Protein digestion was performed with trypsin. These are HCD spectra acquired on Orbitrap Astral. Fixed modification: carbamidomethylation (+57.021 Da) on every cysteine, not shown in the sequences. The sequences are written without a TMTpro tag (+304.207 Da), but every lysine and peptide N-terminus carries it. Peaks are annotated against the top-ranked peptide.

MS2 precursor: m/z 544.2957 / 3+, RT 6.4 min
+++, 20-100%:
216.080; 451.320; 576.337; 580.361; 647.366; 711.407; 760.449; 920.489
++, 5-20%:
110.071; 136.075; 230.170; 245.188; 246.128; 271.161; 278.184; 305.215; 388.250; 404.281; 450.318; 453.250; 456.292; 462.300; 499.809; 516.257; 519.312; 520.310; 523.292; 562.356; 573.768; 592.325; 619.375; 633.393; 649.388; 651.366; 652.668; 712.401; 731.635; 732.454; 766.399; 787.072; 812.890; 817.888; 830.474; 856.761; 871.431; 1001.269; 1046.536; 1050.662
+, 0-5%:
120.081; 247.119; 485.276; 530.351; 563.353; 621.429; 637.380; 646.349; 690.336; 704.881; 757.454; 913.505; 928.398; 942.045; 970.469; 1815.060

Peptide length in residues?
The peptide is 9 residues long.

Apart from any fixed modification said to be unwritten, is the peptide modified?
No, nothing to report.

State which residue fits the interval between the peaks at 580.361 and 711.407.
A residue mass of 131.040, that of methionine (M), matches the observed gap of 131.046.

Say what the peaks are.
451.32 (y1); 580.36 (y2); 711.41 (y3); 871.43 (y4); 404.28 (b1); 519.31 (b2); 576.34 (b3); 647.37 (b4); 760.45 (b5); 920.49 (b6); 562.36 (y2-H2O); 619.38 (a4); 732.45 (a5); 305.22 (tag ion)

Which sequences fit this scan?
VDGALCMEK
Confidence in the match: near certain, 99%
Alternative assignments: n/a

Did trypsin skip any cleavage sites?
None present.